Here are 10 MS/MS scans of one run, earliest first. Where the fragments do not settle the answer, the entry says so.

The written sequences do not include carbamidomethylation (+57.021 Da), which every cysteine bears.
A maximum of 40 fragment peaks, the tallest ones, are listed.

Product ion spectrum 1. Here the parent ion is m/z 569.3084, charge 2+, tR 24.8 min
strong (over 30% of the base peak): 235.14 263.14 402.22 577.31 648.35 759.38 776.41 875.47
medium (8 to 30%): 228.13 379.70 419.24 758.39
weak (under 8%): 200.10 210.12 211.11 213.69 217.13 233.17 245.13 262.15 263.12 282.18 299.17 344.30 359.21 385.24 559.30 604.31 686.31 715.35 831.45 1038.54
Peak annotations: int. QA = 200.10; int. VQ = 228.13; a2 = 235.14; b2-H2O = 245.13; b2 = 263.14; int. VQA = 299.17; y7-H2O(2+) = 379.70; y3-NH3 = 402.22; y3 = 419.24; y5-H2O = 559.30; y5 = 577.31; y6 = 648.35; y7-H2O = 758.39; y7-NH3 = 759.38; y7 = 776.41; y8 = 875.47; y9 = 1038.54
Assignment: VYVQAGTPFR [high]
Explained intensity: 91%; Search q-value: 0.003

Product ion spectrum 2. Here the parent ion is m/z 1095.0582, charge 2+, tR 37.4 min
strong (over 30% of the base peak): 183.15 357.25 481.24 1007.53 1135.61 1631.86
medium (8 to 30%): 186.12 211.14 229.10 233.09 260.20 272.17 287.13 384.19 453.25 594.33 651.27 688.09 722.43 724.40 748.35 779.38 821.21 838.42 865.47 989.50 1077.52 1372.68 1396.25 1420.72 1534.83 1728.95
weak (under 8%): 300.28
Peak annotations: int. PL-CO = 183.15; int. PL = 211.14; b2 = 233.09; y2 = 260.20; int. SAQ = 287.13; y3 = 357.25; int. PSAQ = 384.19; int. PPSAQ = 481.24; int. PPSAQI = 594.33; int. PGEYGF = 651.27; y6 = 724.40; y9-H2O = 989.50; y9 = 1007.53; y10 = 1135.61; y14 = 1534.83; y15 = 1631.86; y16 = 1728.95
Assignment: MTNNPPSAQIKPGEYGFPLK [low]; else MTNNPPSAQIKPGEYGFPIK [low]
The I/L forms fit the peaks equally well.

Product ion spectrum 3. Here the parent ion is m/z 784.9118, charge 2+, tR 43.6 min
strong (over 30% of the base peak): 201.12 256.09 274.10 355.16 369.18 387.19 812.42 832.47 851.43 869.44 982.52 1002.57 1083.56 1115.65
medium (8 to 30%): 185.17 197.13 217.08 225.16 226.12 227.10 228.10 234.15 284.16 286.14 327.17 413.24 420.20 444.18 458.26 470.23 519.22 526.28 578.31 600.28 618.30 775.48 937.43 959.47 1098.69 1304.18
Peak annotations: y2 = 234.15; int. GDT-H2O = 256.09; int. GDT = 274.10; b3 = 286.14; b4-H2O = 369.18; b4 = 387.19; y6 = 578.31; y8 = 812.42; y9-H2O = 851.43; y9 = 869.44; y10 = 982.52; y11 = 1083.56
Assignment: IGDTVTIGSFSGTVSK [high]
Explained intensity: 44%; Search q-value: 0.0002

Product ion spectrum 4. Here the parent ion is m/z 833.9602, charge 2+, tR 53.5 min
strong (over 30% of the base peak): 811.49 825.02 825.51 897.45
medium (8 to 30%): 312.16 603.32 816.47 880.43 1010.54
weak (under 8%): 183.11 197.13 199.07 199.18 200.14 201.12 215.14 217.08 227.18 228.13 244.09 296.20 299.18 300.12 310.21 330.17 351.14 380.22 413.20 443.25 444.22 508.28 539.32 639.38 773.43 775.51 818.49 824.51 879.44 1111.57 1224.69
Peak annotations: b2-H2O = 199.07; b2 = 217.08; b3-H2O = 312.16; b3 = 330.17; b4 = 443.25; y9-H2O = 879.44; y9-NH3 = 880.43; y9 = 897.45; y10 = 1010.54
Assignment: ESILLTIPPGSQAGQR [fairly high]
Explained intensity: 33%; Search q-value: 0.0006

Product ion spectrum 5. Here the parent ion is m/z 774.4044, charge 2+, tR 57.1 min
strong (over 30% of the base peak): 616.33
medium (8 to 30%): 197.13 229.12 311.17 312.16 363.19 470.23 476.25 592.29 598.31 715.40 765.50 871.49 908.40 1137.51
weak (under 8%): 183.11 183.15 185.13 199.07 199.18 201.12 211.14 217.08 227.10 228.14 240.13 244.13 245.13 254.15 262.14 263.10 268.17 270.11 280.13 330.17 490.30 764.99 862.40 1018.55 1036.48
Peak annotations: int. VP = 197.13; int. DT-H2O = 199.07; a2 = 201.12; int. DT = 217.08; b2 = 229.12; y2-H2O = 244.13; int. VPG = 254.15; y2 = 262.14; b3-H2O = 312.16; b3 = 330.17; y3 = 363.19; int. PGVTD = 470.23; y6-H2O = 598.31; y6 = 616.33; y7 = 715.40; y9 = 871.49; y10 = 1018.55
Assignment: LDTAEFGVVPGVTDK [high]
Explained intensity: 61%; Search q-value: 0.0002

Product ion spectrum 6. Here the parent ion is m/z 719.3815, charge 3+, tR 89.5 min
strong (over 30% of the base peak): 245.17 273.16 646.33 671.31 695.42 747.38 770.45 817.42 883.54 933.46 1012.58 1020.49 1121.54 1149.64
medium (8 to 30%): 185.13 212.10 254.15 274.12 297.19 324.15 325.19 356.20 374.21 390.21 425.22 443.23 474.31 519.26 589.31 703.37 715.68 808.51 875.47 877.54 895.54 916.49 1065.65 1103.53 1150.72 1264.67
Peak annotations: b3-H2O = 254.15; b4-H2O = 325.19; y4 = 474.31; y6-NH3 = 703.37; y7-CH4SO = 770.45; y7-NH3 = 817.42; y8-CH4SO = 883.54; b18-NH3(2+) = 933.46; y9-CH4SO = 1012.58; y10-CH4SO = 1149.64; y11-CH4SO = 1264.67
Assignment: LGTALAMAVDHEINM[+15.9949]VSLVR [low]; else LGTALAM[+15.9949]AVDHEINMVSLVR [very low]
The site of the modification is ambiguous.
Probable second peptide in the scan: SGLRLPALSLGLWHNFGHVNALESQR [z=4] - y3 = 390.21; y4 = 519.26; b7 = 695.42; b8 = 808.51; b9 = 895.54; y8 = 916.49

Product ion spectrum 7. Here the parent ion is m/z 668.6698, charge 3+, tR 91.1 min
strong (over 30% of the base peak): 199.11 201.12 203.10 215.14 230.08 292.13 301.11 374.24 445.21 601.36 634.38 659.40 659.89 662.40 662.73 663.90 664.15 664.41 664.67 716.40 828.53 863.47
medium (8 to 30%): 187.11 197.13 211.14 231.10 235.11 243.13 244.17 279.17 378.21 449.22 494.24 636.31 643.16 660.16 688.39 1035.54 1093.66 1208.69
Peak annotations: a2 = 203.10; b2 = 231.10; y5(2+) = 244.17; y4 = 374.24; y6 = 601.36; y7 = 716.40; y8 = 863.47; y10 = 1035.54
Assignment: TEPTYTLYATFDNIGGLK [fairly high]
Explained intensity: 23%; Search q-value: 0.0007

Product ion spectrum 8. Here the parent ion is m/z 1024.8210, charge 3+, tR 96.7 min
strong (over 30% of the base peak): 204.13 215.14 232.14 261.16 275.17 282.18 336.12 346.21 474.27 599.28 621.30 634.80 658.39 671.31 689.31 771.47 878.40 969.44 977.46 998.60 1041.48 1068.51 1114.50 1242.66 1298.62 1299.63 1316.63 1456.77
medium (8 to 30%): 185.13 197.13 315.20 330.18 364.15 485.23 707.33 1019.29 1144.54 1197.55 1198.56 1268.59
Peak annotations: y2 = 204.13; y3 = 275.17; b3-H2O = 330.18; y4 = 346.21; y5 = 474.27; y6 = 621.30; y8 = 878.40; y9 = 1041.48; b10 = 1144.54; b12-H2O = 1298.62; b12-H2O M+1 = 1299.63; b12 = 1316.63
Assignment: ISFPAEFHSQTAVEAAMTLYEQM[+15.9949]QAAGK [fairly high]
Explained intensity: 34%; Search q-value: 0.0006

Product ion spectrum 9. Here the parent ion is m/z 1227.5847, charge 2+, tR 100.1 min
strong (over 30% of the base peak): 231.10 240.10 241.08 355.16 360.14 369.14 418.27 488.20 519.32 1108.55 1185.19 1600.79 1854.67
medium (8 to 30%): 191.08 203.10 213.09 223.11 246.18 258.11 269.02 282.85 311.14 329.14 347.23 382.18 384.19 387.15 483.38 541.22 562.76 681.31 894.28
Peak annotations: a2 = 203.10; b2-H2O = 213.09; b2 = 231.10; y2 = 246.18; y3 = 347.23; int. EET = 360.14; y4 = 418.27; y5 = 519.32; b5-NH3 = 541.22; y10 = 1108.55
Assignment: TEQQASSLEETAASMEELTATVK [fairly high]
Explained intensity: 40%; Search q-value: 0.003

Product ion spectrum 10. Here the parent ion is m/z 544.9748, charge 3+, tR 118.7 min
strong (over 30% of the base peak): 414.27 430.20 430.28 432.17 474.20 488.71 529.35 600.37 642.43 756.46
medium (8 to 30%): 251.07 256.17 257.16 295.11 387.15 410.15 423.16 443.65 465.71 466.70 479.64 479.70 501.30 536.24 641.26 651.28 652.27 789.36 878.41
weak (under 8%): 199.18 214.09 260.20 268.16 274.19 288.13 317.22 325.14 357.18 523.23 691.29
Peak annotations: int. GVV = 256.17; y2 = 260.20; int. PGL = 268.16; b2 = 295.11; y3 = 317.22; int. LQD = 357.18; y4 = 414.27; y5 = 501.30; b4 = 536.24; y6 = 600.37; b5 = 651.28; y8 = 756.46
Assignment: FM[+15.9949]LQDLLGVVSPGLK [high]
Explained intensity: 26%; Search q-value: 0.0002

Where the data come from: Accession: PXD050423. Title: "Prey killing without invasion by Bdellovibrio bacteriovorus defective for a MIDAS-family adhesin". Experimental condition: organism: Escherichia coli prey with Bdellovibrio bacteriovorus predator; strain: B. bacteriovorus HD100 Δbd0875 on E. coli S17-1; material: empty bdelloplasts enriched by Percoll gradient; genotype: predator deletion of bd0875 (MIDAS adhesin). The peptides come from proteins digested with trypsin. MS2 spectra: HCD, acquired on Q Exactive.